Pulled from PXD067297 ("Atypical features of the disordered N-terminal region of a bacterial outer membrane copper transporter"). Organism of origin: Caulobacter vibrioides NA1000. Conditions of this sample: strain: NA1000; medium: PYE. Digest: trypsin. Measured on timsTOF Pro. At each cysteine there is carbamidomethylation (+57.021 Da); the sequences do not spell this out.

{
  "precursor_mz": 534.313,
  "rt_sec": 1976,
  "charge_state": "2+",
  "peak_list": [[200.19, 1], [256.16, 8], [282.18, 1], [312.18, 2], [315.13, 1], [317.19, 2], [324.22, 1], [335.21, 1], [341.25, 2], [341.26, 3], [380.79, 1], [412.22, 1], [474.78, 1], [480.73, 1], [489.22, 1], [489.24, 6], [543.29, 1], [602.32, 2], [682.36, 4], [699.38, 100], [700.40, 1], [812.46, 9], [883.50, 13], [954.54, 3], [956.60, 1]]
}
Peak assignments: 317.19 = y3 | 489.24 = y5 | 602.32 = y6 | 699.38 = y7 | 812.46 = y8 | 883.50 = y9 | 954.54 = y10 | 256.16 = b3 | 682.36 = y7-NH3 | 282.18 = internal-AIP | 315.13 = internal-GDAA
Candidate peptides:
* IAAIPLGDAAR | 99%
PTMs: none
Formula: C47H82N14O14
Share of listed intensity explained: 88%
Bond coverage: 7 of 10
Source protein: beta-N-acetylhexosaminidase (CCNA_00456, A0A0H3C3S4)
Position in protein: 703-713
Taxon: Caulobacter vibrioides
Order not fixed by the main ion series: G7-D8, A9-R11